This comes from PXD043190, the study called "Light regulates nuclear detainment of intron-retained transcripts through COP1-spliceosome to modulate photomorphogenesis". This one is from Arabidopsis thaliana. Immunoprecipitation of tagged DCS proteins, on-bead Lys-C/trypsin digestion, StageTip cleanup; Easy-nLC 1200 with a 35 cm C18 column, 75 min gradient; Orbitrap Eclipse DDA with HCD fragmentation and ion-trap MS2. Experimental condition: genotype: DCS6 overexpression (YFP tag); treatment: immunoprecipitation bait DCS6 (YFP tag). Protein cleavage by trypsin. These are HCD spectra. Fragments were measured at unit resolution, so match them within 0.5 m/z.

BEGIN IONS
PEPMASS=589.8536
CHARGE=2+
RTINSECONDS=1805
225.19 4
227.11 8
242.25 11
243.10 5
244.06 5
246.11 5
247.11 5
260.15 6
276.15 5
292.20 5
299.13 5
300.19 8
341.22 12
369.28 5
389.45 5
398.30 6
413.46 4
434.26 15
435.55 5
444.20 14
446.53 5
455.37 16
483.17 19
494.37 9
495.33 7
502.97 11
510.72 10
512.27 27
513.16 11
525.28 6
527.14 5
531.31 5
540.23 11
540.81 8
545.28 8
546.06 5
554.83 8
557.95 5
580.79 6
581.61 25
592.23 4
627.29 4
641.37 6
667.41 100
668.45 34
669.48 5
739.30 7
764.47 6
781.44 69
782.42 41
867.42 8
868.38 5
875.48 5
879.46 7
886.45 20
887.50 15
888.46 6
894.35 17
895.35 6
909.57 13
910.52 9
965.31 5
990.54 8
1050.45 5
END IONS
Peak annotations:
- y4, 512.27
- y7, 739.30
- y9, 909.57
- y9^2, 455.37
- y11^2, 540.23
- b4, 369.28
- b8, 667.41
- b10, 867.42
- y4-H2O, 494.37
- a3, 242.25
- a4, 341.22
- b11^2 or y10-H2O^2, 502.97
- y4+i, 513.16
- b8+i, 668.45
- b10+i, 868.38
- y9+i, 910.52
Best hit: VGIVAGGILSHR
Match probability: 0.99
Elemental formula: C52H91N17O14
Precursor mass error: -0.4 ppm
Share of listed intensity explained: 39%
Bonds covered: 6 of 11
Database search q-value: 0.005
Observed mass: 1177.693 Da
Cleavage: one end was not made by the enzyme